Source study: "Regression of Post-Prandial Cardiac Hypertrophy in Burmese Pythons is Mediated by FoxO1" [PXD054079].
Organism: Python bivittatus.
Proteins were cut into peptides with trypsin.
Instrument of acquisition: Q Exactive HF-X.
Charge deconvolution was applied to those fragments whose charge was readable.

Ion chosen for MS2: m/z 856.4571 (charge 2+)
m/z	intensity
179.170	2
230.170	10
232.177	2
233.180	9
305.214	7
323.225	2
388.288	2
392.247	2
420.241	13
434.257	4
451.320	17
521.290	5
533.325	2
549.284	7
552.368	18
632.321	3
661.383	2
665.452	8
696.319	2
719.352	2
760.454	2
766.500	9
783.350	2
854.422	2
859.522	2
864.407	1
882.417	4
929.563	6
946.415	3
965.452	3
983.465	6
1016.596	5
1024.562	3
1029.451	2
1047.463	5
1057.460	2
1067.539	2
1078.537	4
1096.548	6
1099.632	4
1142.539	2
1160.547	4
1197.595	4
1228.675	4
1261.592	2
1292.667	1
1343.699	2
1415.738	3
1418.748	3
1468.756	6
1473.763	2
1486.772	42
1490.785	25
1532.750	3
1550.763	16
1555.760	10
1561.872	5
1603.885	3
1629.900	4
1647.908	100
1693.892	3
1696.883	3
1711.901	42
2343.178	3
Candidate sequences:
1. [TMTpro]-DEM[Oxidation]SYTITK[TMTpro]: 0.99
PTMs: a TMTpro tag on the N-terminus, oxidation on M3 and a TMTpro tag on K9 | Elemental formula: C62[13C]14H124N12[15N]4O25S | Mass error: +0.1 ppm | Bond coverage: 8 of 8 | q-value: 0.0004 | Neutral mass: 1710.900 Da | Residues whose order the peaks leave open: none
Identified fragments: 305.214 = cleaved tag, 392.247 = a1+, 420.241 = b1+, 451.320 = y1+, 521.290 = a2+, 549.284 = b2+, 552.368 = y2+, 632.321 = b3-CH4SO+, 665.452 = y3+, 696.319 = b3+, 719.352 = b4-CH4SO+, 766.500 = y4+, 783.350 = b4+, 882.417 = b5-CH4SO+, 929.563 = y5+, 946.415 = b5+, 983.465 = b6-CH4SO+, 1016.596 = y6+, 1029.451 = b6-H2O+, 1047.463 = b6+, 1096.548 = b7-CH4SO+, 1099.632 = y7-CH4SO+, 1142.539 = b7-H2O+, 1160.547 = b7+, 1197.595 = b8-CH4SO+, 1228.675 = y8-CH4SO+, 1261.592 = b8+, 1292.667 = y8+, 1711.901 = precursor+